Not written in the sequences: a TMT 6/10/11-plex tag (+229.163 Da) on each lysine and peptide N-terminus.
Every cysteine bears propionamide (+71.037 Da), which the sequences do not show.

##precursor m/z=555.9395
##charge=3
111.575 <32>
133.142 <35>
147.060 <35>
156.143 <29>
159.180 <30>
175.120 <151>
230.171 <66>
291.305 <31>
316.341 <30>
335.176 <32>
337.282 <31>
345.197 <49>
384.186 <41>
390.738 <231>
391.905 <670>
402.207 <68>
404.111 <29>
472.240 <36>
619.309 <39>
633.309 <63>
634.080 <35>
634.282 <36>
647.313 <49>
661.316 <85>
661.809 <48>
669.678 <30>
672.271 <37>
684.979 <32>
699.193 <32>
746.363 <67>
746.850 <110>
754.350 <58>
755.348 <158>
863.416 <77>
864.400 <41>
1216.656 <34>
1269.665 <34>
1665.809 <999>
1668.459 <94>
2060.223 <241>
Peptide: DAGCRPYMAPER [fairly high]
Monoisotopic mass: 1664.7966 Da | Bond coverage: 5 of 11 | Protein's organism: Mus musculus | Order not shown by the fragments: A2-C4, P6-A9, P10-E11
Assigned peaks: y1 = 175.120; y7 = 863.416; y11^2+ = 661.316; b1 = 345.197; b4 = 647.313; b5^2+ = 402.207; b9^2+ = 633.309; b11^2+ = 746.363; y3-17 = 384.186; a4 = 619.309; parent = 1665.809; intact tag = 230.171

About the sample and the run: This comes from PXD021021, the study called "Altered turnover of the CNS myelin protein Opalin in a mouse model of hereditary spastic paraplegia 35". The sample is from Mus musculus. Sample conditions: material: brain myelin; mixed conditions: wild type and FA2H knockout at 6, 13 and 17 months. The peptides result from digestion with trypsin. Analysis was carried out on LTQ Orbitrap Velos. Fragment peaks have been charge-reduced to 1+ wherever their charge could be determined.